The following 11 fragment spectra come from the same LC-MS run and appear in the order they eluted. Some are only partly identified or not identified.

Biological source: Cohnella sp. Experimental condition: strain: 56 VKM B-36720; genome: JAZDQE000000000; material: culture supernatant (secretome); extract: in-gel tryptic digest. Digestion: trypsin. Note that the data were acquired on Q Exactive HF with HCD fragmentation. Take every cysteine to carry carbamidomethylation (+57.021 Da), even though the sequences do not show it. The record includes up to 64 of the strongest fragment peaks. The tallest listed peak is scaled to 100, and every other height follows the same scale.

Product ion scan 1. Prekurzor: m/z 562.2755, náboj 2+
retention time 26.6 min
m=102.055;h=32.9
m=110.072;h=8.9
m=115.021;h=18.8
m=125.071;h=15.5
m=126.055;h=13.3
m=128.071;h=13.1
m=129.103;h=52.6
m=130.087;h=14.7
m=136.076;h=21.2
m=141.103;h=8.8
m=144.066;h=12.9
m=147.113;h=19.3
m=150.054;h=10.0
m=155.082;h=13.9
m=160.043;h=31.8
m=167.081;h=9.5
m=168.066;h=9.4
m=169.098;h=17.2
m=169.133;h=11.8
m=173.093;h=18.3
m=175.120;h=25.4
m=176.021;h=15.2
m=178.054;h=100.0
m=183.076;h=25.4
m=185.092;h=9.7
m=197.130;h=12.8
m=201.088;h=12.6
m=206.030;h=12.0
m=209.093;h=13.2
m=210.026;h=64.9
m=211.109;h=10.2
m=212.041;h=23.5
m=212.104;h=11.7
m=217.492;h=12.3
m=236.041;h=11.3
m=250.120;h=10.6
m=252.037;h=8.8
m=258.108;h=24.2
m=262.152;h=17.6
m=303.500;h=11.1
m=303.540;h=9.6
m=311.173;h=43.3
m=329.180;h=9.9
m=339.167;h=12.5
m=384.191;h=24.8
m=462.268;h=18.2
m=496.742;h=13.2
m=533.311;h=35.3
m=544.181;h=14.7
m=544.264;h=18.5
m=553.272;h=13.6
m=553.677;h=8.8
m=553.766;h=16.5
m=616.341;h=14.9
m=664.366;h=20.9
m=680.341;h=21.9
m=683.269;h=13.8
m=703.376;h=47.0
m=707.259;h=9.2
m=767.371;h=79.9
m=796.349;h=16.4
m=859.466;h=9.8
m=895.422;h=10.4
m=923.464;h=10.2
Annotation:
y1 +R: 175.12
y2 +S: 262.15
y4 +TV: 462.27
y5 +A: 533.31
y6 +M[+15.9949]: 680.34
y7 +S: 767.37
y7 2+: 384.19
y9 +GV: 923.46
b2 +EA: 201.09
b3 +G: 258.11
y6-CH4SO: 616.34
y7-CH4SO: 703.38
y9-CH4SO: 859.47
b2-H2O: 183.08
b4-H2O: 339.17
a1: 102.06
a2: 173.09
p-H2O 2+: 553.27
p-NH3 2+: 553.77
Shortlist: {"EAGVSM[+15.9949]ATVSR": "99%"}
PTMs: oxidation on M6
Theoretical neutral mass: 1122.5339 Da
Precursor error: +2.2 ppm
Intensity explained: 36%

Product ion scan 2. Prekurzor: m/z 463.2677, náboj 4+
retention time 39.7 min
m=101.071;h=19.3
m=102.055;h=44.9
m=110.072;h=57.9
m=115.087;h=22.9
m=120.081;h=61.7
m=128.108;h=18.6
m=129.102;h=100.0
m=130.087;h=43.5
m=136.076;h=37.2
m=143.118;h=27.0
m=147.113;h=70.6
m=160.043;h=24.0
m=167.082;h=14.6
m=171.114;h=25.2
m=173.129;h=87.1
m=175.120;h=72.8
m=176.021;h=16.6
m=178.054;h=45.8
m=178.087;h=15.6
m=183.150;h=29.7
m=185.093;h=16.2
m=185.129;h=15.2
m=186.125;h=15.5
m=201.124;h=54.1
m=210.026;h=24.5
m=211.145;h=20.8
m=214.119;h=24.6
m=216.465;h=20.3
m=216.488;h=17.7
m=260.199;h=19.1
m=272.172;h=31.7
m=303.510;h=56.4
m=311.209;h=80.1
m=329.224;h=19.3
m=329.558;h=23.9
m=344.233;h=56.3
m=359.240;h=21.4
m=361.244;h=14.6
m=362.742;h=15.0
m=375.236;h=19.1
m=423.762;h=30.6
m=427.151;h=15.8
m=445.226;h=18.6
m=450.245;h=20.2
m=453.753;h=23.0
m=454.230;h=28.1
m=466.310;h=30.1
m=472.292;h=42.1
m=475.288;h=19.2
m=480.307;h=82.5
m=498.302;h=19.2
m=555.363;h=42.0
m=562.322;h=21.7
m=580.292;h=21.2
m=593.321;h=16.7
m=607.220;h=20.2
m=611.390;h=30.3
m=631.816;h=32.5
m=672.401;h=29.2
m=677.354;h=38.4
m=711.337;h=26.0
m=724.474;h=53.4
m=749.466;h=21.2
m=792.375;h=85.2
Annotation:
y1 +K: 147.11
y2 +L: 260.20
y3 +T: 361.24
y4 +N: 475.29
y5 +S: 562.32
y6 +D: 677.35
y7 +D: 792.38
b6: 749.47
b6 2+: 375.24
b7 2+ +P: 423.76
b8 2+ +L: 480.31
y1-H2O: 129.10
y1-NH3: 130.09
imm. E: 102.06
imm. H: 110.07
Shortlist: {"HKIEKLPLVDDSNTLK": "99%"}
PTMs: none
Theoretical neutral mass: 1849.0309 Da
Precursor error: +5.8 ppm
Intensity explained: 31%

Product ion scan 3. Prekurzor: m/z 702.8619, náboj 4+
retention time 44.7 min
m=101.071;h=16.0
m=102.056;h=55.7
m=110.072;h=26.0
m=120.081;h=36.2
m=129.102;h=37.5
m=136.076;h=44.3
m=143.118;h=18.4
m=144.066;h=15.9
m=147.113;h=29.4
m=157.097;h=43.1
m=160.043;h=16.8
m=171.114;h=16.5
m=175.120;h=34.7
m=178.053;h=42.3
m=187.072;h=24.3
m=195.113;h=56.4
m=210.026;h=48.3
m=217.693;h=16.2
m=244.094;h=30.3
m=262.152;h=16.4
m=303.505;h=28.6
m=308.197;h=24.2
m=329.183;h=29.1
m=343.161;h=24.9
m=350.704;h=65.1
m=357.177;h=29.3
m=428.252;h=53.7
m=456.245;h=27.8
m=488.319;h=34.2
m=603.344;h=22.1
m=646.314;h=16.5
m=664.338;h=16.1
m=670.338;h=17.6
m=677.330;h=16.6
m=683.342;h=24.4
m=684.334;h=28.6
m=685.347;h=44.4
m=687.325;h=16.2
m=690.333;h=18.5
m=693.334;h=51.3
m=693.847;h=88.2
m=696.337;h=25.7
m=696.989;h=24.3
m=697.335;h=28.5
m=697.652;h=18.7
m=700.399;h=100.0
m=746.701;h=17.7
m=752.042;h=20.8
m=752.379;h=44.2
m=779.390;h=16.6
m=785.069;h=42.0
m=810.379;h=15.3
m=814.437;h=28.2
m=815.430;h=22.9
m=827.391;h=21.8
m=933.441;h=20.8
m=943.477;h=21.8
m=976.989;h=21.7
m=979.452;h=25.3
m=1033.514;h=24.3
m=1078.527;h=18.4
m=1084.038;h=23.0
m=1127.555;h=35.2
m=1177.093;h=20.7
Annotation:
y1 +R: 175.12
y2 +S: 262.15
y4 +LI: 488.32
y5 +D: 603.34
y6 +P: 700.40
y6 2+: 350.70
y7 +N: 814.44
y8 +E: 943.48
y19 2+: 1033.51
y20 2+ +T: 1084.04
y21 2+ +S: 1127.56
y21 3+: 752.04
y22 2+ +V: 1177.09
y22 3+: 785.07
b2 +VG: 157.10
b4 +EG: 343.16
b5 +I: 456.25
b17 2+: 827.39
a2: 129.10
a5: 428.25
int GEG: 244.09
int LEN: 357.18
imm. E: 102.06
imm. H: 110.07
y21 3+ 13C: 752.38
Shortlist: {"VGEGIVSTNGSANSHKDVLENPDLISR": "99%"}
PTMs: none
Theoretical neutral mass: 2807.4050 Da
Precursor error: +4.8 ppm
Intensity explained: 46%

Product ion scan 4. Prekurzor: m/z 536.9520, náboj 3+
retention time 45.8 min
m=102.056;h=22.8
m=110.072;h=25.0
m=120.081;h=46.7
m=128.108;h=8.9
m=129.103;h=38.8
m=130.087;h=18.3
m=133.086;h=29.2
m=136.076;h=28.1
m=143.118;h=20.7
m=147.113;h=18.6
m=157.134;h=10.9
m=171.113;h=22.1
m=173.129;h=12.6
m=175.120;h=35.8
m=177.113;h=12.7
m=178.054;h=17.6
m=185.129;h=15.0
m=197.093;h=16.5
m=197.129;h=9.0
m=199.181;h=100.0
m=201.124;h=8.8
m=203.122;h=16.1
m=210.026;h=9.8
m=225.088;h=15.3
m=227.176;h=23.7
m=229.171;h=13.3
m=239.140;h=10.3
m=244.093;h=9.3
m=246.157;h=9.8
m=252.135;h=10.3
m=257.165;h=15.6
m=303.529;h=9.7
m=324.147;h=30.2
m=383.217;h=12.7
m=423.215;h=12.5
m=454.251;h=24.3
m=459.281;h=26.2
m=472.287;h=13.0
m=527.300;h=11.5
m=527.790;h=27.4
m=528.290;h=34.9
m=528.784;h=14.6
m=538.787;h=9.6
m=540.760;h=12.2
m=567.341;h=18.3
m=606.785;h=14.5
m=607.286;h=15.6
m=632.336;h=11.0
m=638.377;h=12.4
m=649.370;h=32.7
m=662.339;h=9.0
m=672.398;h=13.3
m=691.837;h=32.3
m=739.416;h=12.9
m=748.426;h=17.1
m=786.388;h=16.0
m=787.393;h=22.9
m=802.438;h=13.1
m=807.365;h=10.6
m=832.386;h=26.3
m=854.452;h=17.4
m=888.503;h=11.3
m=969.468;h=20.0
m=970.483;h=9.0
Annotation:
y1 +R: 175.12
y2 +A: 246.16
y3 +H: 383.22
y4 +A: 454.25
y5 +L: 567.34
y6 +A: 638.38
y7 +T: 739.42
y8 +D: 854.45
y9 +D: 969.47
y11 2+ +DQ: 606.79
y13 2+ +GL: 691.84
b2 +LI: 227.18
y10-NH3 2+: 540.76
a2: 199.18
imm. H: 110.07
y11 2+ 13C: 607.29
Shortlist: {"LIGLDQDDTALAHAR": "99%"}
PTMs: none
Theoretical neutral mass: 1607.8267 Da
Precursor error: +4.6 ppm
Intensity explained: 32%

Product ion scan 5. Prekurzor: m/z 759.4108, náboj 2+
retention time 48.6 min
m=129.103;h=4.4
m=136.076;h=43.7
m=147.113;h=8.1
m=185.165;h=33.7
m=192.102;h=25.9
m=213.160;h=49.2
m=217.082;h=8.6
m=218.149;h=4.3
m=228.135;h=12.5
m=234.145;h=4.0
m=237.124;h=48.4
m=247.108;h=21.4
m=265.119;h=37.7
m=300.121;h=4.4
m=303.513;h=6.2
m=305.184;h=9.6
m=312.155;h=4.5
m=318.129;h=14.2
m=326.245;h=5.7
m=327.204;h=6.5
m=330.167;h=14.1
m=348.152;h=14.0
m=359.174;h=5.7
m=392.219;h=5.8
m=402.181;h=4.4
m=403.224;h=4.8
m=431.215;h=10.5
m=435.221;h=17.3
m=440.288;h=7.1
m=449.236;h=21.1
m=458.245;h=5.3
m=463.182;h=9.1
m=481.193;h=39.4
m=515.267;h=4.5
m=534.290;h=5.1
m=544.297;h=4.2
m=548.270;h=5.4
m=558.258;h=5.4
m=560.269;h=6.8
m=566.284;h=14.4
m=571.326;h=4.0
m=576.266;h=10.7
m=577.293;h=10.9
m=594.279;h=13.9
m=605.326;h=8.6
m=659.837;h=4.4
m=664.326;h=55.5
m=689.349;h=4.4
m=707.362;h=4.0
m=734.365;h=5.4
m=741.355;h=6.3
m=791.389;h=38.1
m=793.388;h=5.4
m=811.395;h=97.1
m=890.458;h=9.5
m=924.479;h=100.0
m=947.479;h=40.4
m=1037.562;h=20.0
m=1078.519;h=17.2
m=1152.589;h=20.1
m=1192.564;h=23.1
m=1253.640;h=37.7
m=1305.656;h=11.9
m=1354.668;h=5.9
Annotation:
y1 +K: 147.11
y2 +S: 234.15
y4 +SN: 435.22
y5 +V: 534.29
y6 +A: 605.33
y7 +E: 734.37
y8 +G: 791.39
y9 +V: 890.46
y10 +G: 947.48
y11 +M: 1078.52
y12 +N: 1192.56
y13 +I: 1305.66
b2 +IV: 213.16
b3 +I: 326.25
b4 +N: 440.29
b5 +M: 571.33
y1-H2O: 129.10
y7-NH3 2+: 359.17
b14-NH3: 1354.67
a2: 185.17
int VIN: 327.20
int NMGV: 402.18
int VINM: 458.25
Shortlist: {"IVINMGVGEAVSNSK": "99%"}
PTMs: none
Theoretical neutral mass: 1516.7919 Da
Precursor error: +10.0 ppm
Intensity explained: 29%
Another precursor seems to contribute: YTTDILFSQGSSAK (2+, m/z 759.38): y2 218.15, b2 265.12, y3 305.18, y5 449.24, b4 481.19, y6 577.29, b5 594.28, y7 664.33, b6 707.36, y8 811.40, y9 924.48, y10 1037.56, y11 1152.59, y12 1253.64

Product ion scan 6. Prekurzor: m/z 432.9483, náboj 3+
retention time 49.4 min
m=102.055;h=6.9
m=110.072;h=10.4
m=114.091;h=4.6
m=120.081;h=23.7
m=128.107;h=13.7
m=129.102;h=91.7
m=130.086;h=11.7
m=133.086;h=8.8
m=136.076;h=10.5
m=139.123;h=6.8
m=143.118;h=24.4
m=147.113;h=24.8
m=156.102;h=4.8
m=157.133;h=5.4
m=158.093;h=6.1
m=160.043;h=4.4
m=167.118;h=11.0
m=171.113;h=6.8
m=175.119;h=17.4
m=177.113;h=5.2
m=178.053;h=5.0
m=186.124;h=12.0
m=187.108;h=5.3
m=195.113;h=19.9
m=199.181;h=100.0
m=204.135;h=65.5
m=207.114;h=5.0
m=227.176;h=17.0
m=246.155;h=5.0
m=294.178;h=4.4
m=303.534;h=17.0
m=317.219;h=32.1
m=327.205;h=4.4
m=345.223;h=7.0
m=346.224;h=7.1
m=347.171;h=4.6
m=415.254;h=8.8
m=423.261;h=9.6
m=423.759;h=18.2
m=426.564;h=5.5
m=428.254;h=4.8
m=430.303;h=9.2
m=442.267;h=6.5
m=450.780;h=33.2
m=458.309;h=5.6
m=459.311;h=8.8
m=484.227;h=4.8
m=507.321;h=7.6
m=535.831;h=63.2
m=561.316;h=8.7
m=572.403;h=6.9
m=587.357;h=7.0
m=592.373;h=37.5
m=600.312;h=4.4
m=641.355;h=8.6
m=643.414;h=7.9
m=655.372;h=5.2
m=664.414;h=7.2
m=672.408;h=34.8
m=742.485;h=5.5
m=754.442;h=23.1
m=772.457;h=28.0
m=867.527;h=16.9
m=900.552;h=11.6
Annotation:
y1 +K: 147.11
y2 +G: 204.14
y3 +I: 317.22
y4 +I: 430.30
y6 +NV: 643.41
y7 +E: 772.46
y8 +K: 900.55
y8 2+: 450.78
y9 2+ +L: 507.32
y10 2+ +G: 535.83
y11 2+ +L: 592.37
b2 +LL: 227.18
b8: 867.53
y1-H2O: 129.10
y1-NH3: 130.09
y2-H2O: 186.12
y2-NH3: 187.11
y7-H2O: 754.44
y8-NH3 2+: 442.27
a2: 199.18
int LG-CO: 143.12
int LG: 171.11
int NVI: 327.21
int GLKE: 428.25
imm. E: 102.06
Shortlist: {"LLGLKENVIIGK": "99%"}
PTMs: none
Theoretical neutral mass: 1295.8177 Da
Precursor error: +4.2 ppm
Intensity explained: 65%

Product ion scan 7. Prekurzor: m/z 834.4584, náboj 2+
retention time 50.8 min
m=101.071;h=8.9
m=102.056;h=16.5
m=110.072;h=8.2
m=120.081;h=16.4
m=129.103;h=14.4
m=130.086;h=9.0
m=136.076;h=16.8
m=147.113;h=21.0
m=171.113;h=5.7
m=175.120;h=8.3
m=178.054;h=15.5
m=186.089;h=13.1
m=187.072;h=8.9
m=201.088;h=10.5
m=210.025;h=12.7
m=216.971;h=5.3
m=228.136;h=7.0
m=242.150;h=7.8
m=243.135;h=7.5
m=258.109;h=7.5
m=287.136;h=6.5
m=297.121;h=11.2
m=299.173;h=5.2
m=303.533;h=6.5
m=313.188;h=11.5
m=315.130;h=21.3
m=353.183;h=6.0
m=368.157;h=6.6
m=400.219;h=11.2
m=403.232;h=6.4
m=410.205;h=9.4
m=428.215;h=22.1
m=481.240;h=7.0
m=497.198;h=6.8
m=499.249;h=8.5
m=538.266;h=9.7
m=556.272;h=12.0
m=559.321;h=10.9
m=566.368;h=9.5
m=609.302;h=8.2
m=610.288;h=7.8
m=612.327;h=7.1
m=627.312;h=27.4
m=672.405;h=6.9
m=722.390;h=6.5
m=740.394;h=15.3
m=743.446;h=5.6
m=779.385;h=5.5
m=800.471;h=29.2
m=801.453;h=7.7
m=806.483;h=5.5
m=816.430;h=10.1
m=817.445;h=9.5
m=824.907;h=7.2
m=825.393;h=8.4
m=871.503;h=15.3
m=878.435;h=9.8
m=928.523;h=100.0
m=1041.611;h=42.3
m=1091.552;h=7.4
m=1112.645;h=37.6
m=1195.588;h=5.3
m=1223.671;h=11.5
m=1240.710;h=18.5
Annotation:
y1 +K: 147.11
y5: 559.32
y6 +L: 672.41
y7 +A: 743.45
y8 +G: 800.47
y9 +A: 871.50
y10 +G: 928.52
y11 +I: 1041.61
y12 +A: 1112.65
y13 +Q: 1240.71
b3 +GGA: 186.09
b4 +E: 315.13
b5 +L: 428.22
b6 +Q: 556.27
b7 +A: 627.31
b8 +I: 740.39
y1-H2O: 129.10
y1-NH3: 130.09
y13-NH3: 1223.67
b4-H2O: 297.12
b5-H2O: 410.21
b6-H2O: 538.27
b7-H2O: 609.30
b7-NH3: 610.29
b8-H2O: 722.39
a4: 287.14
a5: 400.22
int IG: 171.11
int AE: 201.09
int LN: 228.14
int LQ: 242.15
int EL: 243.14
int GAE: 258.11
int ALN: 299.17
int LQA: 313.19
imm. Q: 101.07
imm. E: 102.06
Shortlist: {"GGAELQAIGAGALNQAVK": "99%"}
PTMs: none
Theoretical neutral mass: 1666.9002 Da
Precursor error: +1.2 ppm
Intensity explained: 72%

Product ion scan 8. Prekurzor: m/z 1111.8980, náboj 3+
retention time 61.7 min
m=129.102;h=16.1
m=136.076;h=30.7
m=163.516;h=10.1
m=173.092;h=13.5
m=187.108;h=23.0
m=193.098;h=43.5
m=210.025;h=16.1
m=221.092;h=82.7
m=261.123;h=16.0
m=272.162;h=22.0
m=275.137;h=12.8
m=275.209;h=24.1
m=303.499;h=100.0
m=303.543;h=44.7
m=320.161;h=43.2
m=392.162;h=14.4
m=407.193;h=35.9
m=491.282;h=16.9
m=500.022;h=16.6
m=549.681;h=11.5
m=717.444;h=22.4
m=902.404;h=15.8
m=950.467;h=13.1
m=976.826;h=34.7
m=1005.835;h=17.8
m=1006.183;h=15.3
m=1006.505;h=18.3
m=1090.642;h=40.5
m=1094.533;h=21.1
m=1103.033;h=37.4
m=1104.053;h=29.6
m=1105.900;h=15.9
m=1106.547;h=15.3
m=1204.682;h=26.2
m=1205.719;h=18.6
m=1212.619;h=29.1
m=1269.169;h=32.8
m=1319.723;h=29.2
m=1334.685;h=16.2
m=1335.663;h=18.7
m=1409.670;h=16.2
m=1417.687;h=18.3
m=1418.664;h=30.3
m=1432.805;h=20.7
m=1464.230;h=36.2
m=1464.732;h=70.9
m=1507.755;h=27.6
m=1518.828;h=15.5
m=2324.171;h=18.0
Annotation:
y2 +KK: 275.21
y4 +TD: 491.28
y6 +LI: 717.44
y9 +PYI: 1090.64
y10 +N: 1204.68
y11 +D: 1319.72
y12 +L: 1432.81
y25 2+: 1464.23
y26 2+ +S: 1507.76
b2 +GY: 221.09
b3 +V: 320.16
b4 +S: 407.19
y1-H2O: 129.10
y3-NH3 2+: 187.11
a2: 193.10
p-H2O 3+: 1105.90
int PYM: 392.16
imm. Y: 136.08
y25 2+ 13C: 1464.73
Shortlist: {"GYVSPYMITDTDKMEAVLDNPYILITDKK": "90%"}
PTMs: none
Theoretical neutral mass: 3332.6560 Da
Precursor error: +4.8 ppm
Intensity explained: 47%

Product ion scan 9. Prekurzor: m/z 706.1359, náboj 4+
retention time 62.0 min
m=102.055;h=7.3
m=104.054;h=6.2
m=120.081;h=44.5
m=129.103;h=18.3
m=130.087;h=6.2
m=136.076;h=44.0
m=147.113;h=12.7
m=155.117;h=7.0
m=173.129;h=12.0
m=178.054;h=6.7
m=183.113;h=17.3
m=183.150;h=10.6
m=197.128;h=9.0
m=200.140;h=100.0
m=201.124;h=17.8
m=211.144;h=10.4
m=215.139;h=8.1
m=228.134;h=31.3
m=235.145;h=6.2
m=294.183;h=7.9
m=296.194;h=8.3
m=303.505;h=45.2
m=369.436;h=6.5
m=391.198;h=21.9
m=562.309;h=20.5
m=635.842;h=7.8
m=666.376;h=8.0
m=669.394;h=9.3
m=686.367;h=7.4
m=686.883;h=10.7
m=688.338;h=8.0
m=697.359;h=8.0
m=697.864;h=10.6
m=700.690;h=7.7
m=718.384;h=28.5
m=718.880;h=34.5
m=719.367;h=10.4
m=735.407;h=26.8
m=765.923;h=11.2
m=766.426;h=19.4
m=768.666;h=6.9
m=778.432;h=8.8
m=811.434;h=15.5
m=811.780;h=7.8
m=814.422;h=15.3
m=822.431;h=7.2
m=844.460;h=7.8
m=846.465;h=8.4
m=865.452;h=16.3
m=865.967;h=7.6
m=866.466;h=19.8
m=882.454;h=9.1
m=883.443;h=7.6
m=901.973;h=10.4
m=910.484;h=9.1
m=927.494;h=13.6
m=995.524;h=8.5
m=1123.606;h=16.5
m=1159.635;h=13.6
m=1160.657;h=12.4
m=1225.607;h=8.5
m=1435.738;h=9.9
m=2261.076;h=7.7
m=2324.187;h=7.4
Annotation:
y1 +K: 147.11
y2 +F: 294.18
y6: 735.41
y7 +M[+15.9949]: 882.45
y8 +L: 995.52
y10 +TE: 1225.61
y12 +PL: 1435.74
y16 2+: 910.48
y23 3+: 865.45
b2 +NL: 228.13
b3 +Y: 391.20
b6 +VDL: 718.38
y1-H2O: 129.10
y1-NH3: 130.09
y13-H2O 2+: 765.92
y16-NH3 2+: 901.97
a2: 200.14
int LP-CO: 183.15
int LT-H2O: 197.13
int LP: 211.14
int LT: 215.14
imm. E: 102.06
imm. M: 104.05
imm. F: 120.08
imm. Y: 136.08
y13-H2O 2+ 13C: 766.43
Shortlist: {"NLYVDLGKVEAALPLTELM[+15.9949]PTDKFK": "60%", "NLYVDLGKVEAALPITELM[+15.9949]PTDKFK": "30%"}
The sequence fits with Ile and with Leu.

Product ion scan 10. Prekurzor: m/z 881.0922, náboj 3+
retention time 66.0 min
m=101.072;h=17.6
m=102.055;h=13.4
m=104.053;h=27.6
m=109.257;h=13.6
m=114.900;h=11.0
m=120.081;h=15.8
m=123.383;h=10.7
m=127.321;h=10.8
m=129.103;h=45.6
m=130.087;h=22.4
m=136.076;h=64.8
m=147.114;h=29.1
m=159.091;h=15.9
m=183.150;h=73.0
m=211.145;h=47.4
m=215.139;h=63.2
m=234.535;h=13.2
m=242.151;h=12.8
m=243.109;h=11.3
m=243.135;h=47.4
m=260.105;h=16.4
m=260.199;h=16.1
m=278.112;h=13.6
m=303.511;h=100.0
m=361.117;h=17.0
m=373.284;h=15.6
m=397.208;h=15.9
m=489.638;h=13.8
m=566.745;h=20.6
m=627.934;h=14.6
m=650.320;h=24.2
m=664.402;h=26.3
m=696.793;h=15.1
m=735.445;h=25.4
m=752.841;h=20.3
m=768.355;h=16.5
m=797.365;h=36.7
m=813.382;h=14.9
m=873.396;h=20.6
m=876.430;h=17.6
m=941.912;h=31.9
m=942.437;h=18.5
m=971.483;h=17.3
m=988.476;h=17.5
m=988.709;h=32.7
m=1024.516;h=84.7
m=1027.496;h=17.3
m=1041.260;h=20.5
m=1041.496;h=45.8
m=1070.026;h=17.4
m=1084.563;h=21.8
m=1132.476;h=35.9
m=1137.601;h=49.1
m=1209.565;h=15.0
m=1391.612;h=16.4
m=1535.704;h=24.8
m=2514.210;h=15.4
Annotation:
y1 +K: 147.11
y2 +L: 260.20
y3 +L: 373.28
y5 +YQ: 664.40
y6 +A: 735.45
y8 +CE: 1024.52
y9 +I: 1137.60
b7: 797.37
b10 +YGD: 1132.48
b10 2+: 566.75
b13 2+ +MQL: 752.84
y1-H2O: 129.10
y1-NH3: 130.09
b6-H2O: 650.32
b8-H2O: 942.44
int CEA: 361.12
imm. Q: 101.07
imm. E: 102.06
imm. M: 104.05
imm. Y: 136.08
Shortlist: {"M[+15.9949]VHNGIEYGDMQLICEAYQLLK": "90%"}
PTMs: oxidation on M1
Theoretical neutral mass: 2640.2386 Da
Precursor error: +6.1 ppm
Intensity explained: 40%

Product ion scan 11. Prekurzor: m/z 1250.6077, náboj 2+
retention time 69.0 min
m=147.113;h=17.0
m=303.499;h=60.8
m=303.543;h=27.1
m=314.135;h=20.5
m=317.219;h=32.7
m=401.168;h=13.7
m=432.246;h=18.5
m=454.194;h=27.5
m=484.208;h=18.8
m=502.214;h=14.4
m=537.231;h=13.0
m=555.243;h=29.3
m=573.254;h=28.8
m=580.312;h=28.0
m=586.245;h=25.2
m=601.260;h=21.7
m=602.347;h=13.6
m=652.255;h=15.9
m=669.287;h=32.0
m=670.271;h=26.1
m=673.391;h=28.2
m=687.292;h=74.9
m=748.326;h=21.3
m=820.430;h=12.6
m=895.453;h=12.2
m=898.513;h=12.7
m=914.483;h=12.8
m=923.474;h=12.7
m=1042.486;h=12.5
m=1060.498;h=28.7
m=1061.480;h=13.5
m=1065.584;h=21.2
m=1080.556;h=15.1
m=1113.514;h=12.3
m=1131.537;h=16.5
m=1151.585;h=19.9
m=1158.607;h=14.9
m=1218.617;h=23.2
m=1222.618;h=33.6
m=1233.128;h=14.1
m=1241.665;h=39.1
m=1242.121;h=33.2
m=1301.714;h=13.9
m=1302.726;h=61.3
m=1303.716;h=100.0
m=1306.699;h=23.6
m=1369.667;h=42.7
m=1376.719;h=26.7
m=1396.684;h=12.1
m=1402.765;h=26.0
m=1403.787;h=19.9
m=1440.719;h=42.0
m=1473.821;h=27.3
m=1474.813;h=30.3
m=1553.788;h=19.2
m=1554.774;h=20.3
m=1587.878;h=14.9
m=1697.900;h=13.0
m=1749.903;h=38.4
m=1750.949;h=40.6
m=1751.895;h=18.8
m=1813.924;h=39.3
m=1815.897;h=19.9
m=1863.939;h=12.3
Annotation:
y1 +K: 147.11
y3 +GI: 317.22
y4 +D: 432.25
y6 +GL: 602.35
y7 +A: 673.39
y8 +M[+15.9949]: 820.43
y10 +M[+15.9949]L: 1080.56
y11 +A: 1151.59
y12 +A: 1222.62
y13 +F: 1369.67
y14 +A: 1440.72
y15 +L: 1553.79
y17 +PY: 1813.92
b3 +TPD: 314.14
b4 +S: 401.17
b5 +T: 502.21
b6 +A: 573.25
b7 +N: 687.29
b10 +PYL: 1060.50
b11 +A: 1131.54
y14-CH4SO: 1376.72
b5-H2O: 484.21
b6-H2O: 555.24
b7-H2O: 669.29
b7-NH3: 670.27
b10-H2O: 1042.49
b11-H2O: 1113.51
p-CH4SO 2+: 1218.62
int PDSTAN: 586.25
Shortlist: {"TPDSTANPYLAFAAM[+15.9949]LM[+15.9949]AGLDGIK": "99%"}
PTMs: oxidation on M15 and oxidation on M17
Theoretical neutral mass: 2499.2025 Da
Precursor error: -0.7 ppm
Intensity explained: 45%